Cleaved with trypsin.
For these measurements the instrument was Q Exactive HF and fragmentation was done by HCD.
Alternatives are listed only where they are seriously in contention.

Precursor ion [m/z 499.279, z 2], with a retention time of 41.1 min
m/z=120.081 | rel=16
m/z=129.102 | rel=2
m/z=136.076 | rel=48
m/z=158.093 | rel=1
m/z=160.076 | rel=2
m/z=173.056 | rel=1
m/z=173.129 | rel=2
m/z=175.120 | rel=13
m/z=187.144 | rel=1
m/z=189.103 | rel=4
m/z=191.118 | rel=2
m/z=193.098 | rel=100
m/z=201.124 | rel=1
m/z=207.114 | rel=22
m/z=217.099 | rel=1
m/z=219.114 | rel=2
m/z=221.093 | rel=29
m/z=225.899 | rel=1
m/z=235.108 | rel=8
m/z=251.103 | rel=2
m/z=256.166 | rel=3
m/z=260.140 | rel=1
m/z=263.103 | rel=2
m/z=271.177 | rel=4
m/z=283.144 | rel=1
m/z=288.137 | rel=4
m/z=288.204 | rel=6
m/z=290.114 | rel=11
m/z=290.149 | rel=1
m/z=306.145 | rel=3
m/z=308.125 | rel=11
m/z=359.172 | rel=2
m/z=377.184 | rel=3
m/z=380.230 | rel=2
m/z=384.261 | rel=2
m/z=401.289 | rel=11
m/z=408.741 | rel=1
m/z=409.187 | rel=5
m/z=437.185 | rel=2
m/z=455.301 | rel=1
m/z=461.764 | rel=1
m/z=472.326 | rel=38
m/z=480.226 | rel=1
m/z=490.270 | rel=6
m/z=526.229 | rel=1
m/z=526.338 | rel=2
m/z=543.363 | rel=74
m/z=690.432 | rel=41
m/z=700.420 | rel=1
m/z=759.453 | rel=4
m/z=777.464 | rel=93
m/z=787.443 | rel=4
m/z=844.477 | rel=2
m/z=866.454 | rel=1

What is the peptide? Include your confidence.
GYSFAALLR, 0.99

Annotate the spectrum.
175.120,y1
288.204,y2
401.289,y3
472.326,y4
543.363,y5
690.432,y6
777.464,y7
221.093,b2
308.125,b3
526.229,b5
158.093,y1-NH3
271.177,y2-NH3
384.261,y3-NH3
455.301,y4-NH3
526.338,y5-NH3
759.453,y7-H2O
380.230,y7-H2O++
461.764,y8-H2O++
290.114,b3-H2O
437.185,b4-H2O
193.098,a2
490.270,precursor-H2O++
191.118,FA-CO internal
207.114,SF-CO internal
217.099,SF-H2O internal
219.114,FA internal
235.108,SF internal
251.103,YS internal
256.166,AAL internal
288.137,SFA-H2O internal
290.149,FAA internal
306.145,SFA internal
377.184,SFAA internal
120.081,imm. F
136.076,imm. Y

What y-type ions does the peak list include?
y1, y2, y3, y4, y5, y6 and y7.

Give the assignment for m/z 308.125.
The ion b3 accounts for m/z 308.125: the first 3 residues (GYS), charge 1+.

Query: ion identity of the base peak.
The peak at m/z 193.098 belongs to a2, i.e. the first 2 residues (GY), charge 1+, minus CO.